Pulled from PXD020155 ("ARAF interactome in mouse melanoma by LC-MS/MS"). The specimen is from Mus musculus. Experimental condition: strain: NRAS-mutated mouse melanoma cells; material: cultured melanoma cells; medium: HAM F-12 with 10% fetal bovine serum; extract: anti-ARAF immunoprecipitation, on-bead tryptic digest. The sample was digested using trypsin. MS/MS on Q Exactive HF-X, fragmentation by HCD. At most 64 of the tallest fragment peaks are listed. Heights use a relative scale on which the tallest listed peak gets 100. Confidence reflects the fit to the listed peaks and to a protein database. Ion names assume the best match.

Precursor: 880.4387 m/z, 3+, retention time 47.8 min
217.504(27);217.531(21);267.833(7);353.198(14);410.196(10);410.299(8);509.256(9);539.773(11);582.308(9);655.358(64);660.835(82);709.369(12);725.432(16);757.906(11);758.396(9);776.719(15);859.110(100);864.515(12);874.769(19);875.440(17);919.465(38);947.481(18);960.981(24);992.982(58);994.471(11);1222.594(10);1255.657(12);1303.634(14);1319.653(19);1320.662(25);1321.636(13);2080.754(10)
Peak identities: 655.36 (y5); 1222.59 (y10); 1319.65 (y11); 776.72 (y20^3); 582.31 (b6); 539.77 (b10^2); 1320.66 (b12); 660.84 (b12^2); 709.37 (b13^2); 919.47 (b17^2); 992.98 (b18^2); 1255.66 (y11-CH4SO); 1303.63 (b12-NH3); 859.11 (parent-CH4SO^3); 874.77 (parent-NH3^3)
Proposed peptide: VPDRGGRPNEIEPPPPEM[Oxidation]PPWQK - fairly high, 90%
Elemental formula: C117H179N33O35S | Error: -0.7 ppm | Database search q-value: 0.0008 | Neutral mass: 2638.294 Da | Stretches of unproven order: V1-D3, R4-G6, R7-E10, I11-E12, P14-E17, P19-K23